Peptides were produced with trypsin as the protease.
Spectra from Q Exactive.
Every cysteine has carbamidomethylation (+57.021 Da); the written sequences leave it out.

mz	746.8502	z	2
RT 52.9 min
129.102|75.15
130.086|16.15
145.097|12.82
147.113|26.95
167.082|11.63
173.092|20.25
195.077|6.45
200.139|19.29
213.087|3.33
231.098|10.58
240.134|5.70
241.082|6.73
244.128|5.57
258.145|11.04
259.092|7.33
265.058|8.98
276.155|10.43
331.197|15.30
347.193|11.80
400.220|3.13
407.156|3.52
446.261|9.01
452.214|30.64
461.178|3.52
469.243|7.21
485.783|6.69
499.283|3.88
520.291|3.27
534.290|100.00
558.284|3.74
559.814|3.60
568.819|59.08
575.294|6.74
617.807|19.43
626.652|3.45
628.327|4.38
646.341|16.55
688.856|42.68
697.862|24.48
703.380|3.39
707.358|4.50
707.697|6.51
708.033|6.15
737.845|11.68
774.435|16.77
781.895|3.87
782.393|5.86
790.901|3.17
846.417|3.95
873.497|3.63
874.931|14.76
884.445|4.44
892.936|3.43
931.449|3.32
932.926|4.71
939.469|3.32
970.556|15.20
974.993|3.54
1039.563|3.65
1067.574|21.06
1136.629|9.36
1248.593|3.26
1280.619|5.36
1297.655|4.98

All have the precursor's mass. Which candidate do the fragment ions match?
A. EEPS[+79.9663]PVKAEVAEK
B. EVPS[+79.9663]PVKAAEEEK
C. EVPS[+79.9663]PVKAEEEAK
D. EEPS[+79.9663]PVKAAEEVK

The answer is A. Matched b and y ions by option: 11 for A, 2 for B, 2 for C and 9 for D.

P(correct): 0.99
Labelled peaks: y1-H2O 129.102, y1-NH3 130.086, y1 147.113, a2 231.098, b2-H2O 241.082, y2-H2O 258.145, b2 259.092, y2 276.155, y3 347.193, y4 446.261, internal PS[+79.9663]PV 461.178, y9^2 485.783, y10-H3PO4^2 520.291, y11-H3PO4^2 568.819, y11^2 617.807, y6-H2O 628.327, y6 646.341, prec-H3PO4^2 697.862, prec-H2O^2 737.845, y7 774.435, y8 873.497, y9 970.556, y11-H3PO4 1136.629